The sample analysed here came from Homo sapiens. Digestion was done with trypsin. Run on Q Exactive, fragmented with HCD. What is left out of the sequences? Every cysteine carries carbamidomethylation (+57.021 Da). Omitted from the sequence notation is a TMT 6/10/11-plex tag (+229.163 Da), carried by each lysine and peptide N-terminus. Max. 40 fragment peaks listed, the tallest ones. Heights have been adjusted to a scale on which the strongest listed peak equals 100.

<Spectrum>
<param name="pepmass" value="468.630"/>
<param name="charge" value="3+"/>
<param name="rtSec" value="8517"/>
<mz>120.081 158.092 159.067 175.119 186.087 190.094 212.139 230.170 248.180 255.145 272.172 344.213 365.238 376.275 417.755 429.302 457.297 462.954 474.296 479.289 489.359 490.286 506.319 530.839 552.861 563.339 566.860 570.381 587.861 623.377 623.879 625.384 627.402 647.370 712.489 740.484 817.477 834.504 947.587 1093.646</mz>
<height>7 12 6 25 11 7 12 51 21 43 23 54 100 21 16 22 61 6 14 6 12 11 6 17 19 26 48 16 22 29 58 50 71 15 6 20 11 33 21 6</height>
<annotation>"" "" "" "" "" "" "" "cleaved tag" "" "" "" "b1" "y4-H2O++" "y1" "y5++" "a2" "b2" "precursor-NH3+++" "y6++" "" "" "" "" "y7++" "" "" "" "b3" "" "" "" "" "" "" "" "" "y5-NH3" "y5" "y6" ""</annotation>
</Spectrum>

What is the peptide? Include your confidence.
NLLSSQRK [90%]

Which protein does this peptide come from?
Ubiquitin carboxyl-terminal hydrolase 53 (USP53, Q70EK8), residues 457 to 464.

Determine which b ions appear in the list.
b1, b2 and b3.